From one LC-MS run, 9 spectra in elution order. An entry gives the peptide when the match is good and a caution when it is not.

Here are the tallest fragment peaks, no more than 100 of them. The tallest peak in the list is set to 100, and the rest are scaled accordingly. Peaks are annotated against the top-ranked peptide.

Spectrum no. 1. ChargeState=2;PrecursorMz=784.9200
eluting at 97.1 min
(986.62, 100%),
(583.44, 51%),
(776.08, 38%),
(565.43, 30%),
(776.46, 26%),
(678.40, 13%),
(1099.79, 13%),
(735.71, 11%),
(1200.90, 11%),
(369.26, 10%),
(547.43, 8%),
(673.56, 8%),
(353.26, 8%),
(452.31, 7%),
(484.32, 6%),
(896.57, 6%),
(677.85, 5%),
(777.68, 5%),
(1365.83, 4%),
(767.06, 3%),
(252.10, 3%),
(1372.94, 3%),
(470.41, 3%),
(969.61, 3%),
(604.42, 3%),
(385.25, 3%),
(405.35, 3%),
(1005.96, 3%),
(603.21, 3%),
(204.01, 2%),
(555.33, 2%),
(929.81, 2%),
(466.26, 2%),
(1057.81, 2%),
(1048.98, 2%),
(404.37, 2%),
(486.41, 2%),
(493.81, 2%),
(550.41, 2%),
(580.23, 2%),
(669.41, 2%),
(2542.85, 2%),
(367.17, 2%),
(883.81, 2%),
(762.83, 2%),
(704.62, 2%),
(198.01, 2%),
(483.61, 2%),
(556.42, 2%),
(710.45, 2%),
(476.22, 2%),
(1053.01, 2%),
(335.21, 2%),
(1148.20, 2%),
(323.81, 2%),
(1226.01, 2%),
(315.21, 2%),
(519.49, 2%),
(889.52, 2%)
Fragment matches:
y4	404.37
y7 +VAV	673.56
y10 +PTD	986.62
y11 +I	1099.79
y12 +T	1200.90
y14 +TA	1372.94
y15++ +P	735.71
b4	369.26
b5 +T	470.41
b6 +I	583.44
b9 +PTD	896.57
b14	1365.83
y5-NH3	486.41
y10-NH3	969.61
b5-H2O	452.31
b6-H2O	565.43
a6	555.33
p-H2O++	776.08
Shortlist:
1) VPTATIPTDVAVAEGK	0.99
Chemical formula: C69H117N17O24 | Matched intensity: 68% | Cleavages seen: 8 of 15 | From protein: Immunoglobulin-like fold-containing and DUF5011 (dnl_07800, A0A975B4D6) | Protein positions: 29-44 | Order taken from the database: T3-A4, P7-D9, V10-V12, A13-E14, G15-K16

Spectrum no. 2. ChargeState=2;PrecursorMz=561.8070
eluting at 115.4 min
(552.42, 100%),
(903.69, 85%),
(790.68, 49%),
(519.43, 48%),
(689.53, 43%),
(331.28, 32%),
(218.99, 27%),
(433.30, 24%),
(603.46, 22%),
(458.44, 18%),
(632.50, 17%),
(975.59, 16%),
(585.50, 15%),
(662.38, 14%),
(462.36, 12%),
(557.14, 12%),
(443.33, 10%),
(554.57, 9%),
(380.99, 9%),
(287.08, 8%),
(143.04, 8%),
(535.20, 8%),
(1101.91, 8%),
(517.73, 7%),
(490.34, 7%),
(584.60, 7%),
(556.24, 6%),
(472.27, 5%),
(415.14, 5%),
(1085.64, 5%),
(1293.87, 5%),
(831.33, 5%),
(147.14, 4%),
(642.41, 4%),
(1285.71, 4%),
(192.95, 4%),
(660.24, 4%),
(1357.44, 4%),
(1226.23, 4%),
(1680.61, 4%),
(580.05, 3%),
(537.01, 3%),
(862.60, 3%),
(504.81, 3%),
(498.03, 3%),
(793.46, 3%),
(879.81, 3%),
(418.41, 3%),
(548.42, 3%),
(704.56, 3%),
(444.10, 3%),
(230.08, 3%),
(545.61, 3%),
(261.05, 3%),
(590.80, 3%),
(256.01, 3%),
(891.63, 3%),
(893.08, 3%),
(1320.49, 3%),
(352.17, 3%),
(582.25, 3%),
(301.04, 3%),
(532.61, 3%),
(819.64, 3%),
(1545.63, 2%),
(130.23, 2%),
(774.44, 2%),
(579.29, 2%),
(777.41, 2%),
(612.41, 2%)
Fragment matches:
y1 +K	147.14
y3 +AL	331.28
y4 +M	462.36
y5 +G	519.43
y6 +I	632.50
y7 +G	689.53
y8 +T	790.68
y9 +L	903.69
b4	433.30
b5 +G	490.34
b6 +I	603.46
b9 +GMA	862.60
b10 +L	975.59
y1-NH3	130.23
y9-H2O++	443.33
b5-H2O	472.27
b6-H2O	585.50
b7-H2O	642.41
b8-NH3	774.44
p-H2O++	552.42
Shortlist:
1) SMLTGIGMALK at M+1	0.99
Chemical formula: C48H88N12O14S2 | Matched intensity: 66% | Cleavages seen: 9 of 10 | From protein: Poly(Hydroxyalcanoate) granule associated protein domain-containing protein (dnl_24620, A0A975B7A7) | Protein positions: 8-18 | Order taken from the database: S1-M2

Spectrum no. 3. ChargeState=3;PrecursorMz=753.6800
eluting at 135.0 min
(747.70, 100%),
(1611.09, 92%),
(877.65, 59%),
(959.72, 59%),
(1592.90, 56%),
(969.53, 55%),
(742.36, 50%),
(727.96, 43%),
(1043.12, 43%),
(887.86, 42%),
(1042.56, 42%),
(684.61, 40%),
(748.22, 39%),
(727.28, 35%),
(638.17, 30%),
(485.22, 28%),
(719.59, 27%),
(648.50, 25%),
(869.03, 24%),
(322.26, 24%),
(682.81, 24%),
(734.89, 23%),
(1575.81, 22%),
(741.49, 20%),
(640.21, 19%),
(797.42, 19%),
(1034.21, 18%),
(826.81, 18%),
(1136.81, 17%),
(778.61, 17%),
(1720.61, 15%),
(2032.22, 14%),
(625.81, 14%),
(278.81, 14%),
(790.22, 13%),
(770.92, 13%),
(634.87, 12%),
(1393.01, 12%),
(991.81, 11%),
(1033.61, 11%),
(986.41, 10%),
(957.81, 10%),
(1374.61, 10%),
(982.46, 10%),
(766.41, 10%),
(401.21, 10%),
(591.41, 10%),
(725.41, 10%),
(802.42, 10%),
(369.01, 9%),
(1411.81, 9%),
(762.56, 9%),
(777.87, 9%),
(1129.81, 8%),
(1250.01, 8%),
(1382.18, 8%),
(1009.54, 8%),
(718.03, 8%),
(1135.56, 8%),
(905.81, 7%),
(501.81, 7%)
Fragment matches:
y2 +FR	322.26
y3 +Y	485.22
y4 +Y	648.50
y5 +A	719.59
y7 +AS	877.65
y11	1250.01
b8	1009.54
b11++ +TGT	634.87
b13++ +LA	727.28
b15 +SA	1611.09
b16++ +Y	887.86
b18++ +YF	1042.56
b12-H2O++	682.81
b13-H2O++	718.03
b15-H2O	1592.90
b18-H2O++	1033.61
y11++ or b11-H2O++	625.81
p-H2O+++	747.70
Shortlist:
1) HSIYYDTETGTLASAYYFR at M+1	0.99
Chemical formula: C104H144N24O33 | Matched intensity: 43% | Cleavages seen: 9 of 18 | From protein: Adenylate kinase (adk, A0A975BBR9) | Protein positions: 175-193 | Order taken from the database: H1-E8, T9-T11

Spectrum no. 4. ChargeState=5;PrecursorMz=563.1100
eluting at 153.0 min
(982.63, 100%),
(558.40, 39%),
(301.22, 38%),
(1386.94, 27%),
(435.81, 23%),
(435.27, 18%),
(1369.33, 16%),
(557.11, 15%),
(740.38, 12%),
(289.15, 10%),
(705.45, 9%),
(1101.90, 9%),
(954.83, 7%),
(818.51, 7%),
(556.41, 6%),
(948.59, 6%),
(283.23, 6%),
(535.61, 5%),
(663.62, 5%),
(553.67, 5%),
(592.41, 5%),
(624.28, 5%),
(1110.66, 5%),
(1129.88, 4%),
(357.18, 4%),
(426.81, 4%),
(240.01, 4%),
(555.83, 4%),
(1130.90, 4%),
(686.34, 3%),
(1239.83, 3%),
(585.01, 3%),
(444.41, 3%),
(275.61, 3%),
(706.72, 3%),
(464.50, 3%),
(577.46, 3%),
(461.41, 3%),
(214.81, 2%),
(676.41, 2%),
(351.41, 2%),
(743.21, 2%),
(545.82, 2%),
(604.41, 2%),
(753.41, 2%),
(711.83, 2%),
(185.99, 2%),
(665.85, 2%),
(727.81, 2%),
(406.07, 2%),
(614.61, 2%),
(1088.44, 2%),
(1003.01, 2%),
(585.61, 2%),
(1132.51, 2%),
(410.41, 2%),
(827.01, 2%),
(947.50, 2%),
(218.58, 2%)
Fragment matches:
y4	556.41
y7++ +ALQ	435.27
y8 +N	982.63
y14++	743.21
y18++	948.59
Shortlist:
1) AYNSVVPPSGKILSGGVDSNALQRPKR at M+1	0.30

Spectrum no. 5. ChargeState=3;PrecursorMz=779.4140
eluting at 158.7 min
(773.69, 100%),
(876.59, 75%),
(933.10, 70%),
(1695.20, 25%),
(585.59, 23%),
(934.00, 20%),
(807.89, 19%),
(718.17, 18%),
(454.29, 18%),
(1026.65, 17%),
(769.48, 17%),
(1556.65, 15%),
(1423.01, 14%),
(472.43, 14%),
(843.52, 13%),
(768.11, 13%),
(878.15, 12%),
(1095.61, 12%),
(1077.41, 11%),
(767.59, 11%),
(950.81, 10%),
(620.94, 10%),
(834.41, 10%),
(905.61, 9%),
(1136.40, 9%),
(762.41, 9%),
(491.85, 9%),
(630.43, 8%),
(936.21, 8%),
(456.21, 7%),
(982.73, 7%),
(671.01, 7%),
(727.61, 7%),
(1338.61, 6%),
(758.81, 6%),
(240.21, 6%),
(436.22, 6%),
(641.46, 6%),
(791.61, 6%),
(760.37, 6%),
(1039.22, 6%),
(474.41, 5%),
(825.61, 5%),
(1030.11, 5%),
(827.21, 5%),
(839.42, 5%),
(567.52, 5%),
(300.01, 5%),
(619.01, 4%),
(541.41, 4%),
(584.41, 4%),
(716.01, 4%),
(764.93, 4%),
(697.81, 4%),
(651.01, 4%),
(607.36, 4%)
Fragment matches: no assignments
Shortlist: unassigned

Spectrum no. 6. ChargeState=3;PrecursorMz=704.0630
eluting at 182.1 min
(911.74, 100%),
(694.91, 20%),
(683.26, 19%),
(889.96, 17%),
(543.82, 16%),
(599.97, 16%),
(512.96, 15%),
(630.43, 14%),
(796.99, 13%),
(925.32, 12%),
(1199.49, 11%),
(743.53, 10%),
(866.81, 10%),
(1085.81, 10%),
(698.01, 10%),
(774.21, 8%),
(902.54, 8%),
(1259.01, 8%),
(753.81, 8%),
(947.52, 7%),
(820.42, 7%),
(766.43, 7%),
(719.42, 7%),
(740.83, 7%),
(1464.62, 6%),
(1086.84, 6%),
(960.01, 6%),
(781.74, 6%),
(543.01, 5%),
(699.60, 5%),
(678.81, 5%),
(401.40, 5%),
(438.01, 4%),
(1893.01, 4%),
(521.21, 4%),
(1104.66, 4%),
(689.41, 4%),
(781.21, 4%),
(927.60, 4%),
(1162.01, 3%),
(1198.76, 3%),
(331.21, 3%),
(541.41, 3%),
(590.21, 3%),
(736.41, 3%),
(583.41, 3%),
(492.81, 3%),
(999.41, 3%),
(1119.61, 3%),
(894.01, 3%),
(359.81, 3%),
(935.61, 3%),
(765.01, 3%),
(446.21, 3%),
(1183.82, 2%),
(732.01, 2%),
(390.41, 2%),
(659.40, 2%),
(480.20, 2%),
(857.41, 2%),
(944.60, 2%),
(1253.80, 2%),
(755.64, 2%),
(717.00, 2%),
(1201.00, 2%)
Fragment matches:
y3 +ALK	331.21
y6 +DIA	630.43
y7 +L	743.53
y9 +PA	911.74
y10++ +L	512.96
b10	1085.81
b11 +L	1198.76
b11++	599.97
b14++ +PAL	740.83
b17++ +DIA	889.96
b18++ +A	925.32
p-H2O+++	698.01
b10 iso1	1086.84
Shortlist:
1) ILGLVC[Carbamidomethyl]ENDALPALDIAALK at M+1	0.80
2) ILGLVC[Carbamidomethyl]EN[Deamidated]DALPALDIAALK	0.10
Deamidation and a 13C precursor both add about 1 Da.
From protein: Quinone interacting membrane bound oxidoreductase, subunit B (qmoB, A0A975GFQ6) | Protein positions: 646-665

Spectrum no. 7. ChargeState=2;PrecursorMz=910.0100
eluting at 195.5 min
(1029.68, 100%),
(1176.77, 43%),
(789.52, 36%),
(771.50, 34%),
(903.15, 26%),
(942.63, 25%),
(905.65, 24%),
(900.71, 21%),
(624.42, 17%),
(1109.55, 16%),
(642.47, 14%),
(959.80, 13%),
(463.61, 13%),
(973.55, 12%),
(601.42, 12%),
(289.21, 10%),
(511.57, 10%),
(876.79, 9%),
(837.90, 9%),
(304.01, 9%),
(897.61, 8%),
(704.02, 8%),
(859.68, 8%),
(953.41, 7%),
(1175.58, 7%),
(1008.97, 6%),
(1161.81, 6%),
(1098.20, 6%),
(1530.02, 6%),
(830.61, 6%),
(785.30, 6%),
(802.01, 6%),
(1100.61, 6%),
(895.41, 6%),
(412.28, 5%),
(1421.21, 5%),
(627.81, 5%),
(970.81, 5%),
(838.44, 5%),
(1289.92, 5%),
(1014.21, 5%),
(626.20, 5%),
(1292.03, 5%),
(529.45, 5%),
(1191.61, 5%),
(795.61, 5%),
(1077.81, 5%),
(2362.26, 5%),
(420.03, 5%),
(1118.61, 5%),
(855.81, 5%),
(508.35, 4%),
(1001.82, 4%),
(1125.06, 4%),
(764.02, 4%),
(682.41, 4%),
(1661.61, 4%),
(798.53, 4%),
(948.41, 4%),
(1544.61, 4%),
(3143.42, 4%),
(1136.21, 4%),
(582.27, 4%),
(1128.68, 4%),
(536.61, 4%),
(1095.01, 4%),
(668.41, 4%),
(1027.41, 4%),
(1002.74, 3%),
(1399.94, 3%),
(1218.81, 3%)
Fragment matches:
y3 +AAK	289.21
y9	942.63
y10 +S	1029.68
y11 +F	1176.77
y12 +I	1289.92
y15++ +VTL	802.01
b5	529.45
b6 +I	642.47
b7 +F	789.52
b9 +SP	973.55
b14	1530.02
b6-H2O	624.42
b7-H2O	771.50
p-H2O++	900.71
Shortlist:
1) TNVTLIFSPLQALMAAK at M+1	0.99
Chemical formula: C83H140N20O23S | Matched intensity: 47% | Cleavages seen: 7 of 16 | From protein: Probable transaldolase (fsaA, A0A975BBK4) | Protein positions: 104-120 | Order taken from the database: T1-N2, V3-L5, L10-M14, A15-K17

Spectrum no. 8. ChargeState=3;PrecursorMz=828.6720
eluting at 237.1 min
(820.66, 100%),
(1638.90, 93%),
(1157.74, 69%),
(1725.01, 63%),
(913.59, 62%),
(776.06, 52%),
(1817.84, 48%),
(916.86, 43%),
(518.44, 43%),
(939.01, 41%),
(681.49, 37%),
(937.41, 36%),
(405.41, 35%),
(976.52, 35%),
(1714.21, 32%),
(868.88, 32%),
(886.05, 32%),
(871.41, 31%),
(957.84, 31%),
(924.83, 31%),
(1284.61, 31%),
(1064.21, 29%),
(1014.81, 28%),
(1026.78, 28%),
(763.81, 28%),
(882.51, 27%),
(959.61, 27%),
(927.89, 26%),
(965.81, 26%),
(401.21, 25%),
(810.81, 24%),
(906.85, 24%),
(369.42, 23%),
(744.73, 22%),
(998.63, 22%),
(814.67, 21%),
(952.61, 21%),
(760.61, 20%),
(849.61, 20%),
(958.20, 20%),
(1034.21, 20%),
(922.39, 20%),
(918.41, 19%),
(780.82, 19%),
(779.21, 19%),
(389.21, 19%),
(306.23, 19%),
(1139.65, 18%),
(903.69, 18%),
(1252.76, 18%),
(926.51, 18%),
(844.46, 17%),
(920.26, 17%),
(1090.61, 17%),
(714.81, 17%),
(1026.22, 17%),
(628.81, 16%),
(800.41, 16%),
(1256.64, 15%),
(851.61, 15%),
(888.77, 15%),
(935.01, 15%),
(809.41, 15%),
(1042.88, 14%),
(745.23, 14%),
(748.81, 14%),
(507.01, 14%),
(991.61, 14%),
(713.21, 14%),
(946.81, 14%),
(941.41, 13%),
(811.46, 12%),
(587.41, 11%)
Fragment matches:
y6	681.49
y9 +DSD	998.63
y13	1284.61
y21++	1034.21
b13	1256.64
b13++	628.81
b15++ +GD	714.81
b18++ +GDS	844.46
y3-H2O or a4	389.21
Shortlist:
1) ISDTETPDPDAGGGDGDSDGGC[Carbamidomethyl]FIK at M+1	0.70

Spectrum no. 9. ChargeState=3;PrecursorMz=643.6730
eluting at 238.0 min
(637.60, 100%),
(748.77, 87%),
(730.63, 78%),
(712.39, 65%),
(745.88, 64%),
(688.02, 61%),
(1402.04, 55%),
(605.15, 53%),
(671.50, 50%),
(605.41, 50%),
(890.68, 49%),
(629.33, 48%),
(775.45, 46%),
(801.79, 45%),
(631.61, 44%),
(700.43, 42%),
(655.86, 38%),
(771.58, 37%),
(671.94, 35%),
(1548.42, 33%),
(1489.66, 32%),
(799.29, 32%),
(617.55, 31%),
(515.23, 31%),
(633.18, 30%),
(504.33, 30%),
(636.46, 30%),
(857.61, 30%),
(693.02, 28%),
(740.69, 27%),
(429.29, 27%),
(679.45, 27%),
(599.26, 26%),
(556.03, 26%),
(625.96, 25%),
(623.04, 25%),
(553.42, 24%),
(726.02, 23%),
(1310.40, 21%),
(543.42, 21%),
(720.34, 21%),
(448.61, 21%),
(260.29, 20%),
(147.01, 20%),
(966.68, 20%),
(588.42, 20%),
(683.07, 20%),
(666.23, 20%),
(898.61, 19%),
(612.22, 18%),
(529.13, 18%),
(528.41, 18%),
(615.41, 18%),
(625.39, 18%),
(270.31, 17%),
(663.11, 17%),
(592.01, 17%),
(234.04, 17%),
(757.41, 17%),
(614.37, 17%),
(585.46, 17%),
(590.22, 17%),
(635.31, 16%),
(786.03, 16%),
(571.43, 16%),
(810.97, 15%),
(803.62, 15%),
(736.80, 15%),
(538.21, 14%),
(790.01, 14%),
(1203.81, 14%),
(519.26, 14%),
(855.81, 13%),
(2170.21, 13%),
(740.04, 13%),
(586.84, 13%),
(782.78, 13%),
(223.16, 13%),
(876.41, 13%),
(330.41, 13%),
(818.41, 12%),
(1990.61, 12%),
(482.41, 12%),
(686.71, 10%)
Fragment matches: no assignments
Shortlist: no peptide assigned

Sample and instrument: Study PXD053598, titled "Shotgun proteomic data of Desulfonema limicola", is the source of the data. Sampled organism(s): Desulfonema limicola str. Jadebusen. Proteogenomic study of substrate-dependent catabolic and regulatory networks in the sulfate-reducing family Desulfobacteraceae. This dataset covers shotgun proteomes (soluble fraction) of Desulfonema limicola grown anaerobically with different organic substrates, here butyrate and a fatty acid mix, in biological replicates. Recorded for this sample: strain: Jadebusen; material: cells; extract: whole-cell urea/thiourea lysate, tryptic in-solution digest (shotgun). Peptides were generated by digestion with trypsin. MS instrument: Bruker Daltonics amaZon series. Expect fragment mass errors of up to 0.5 m/z.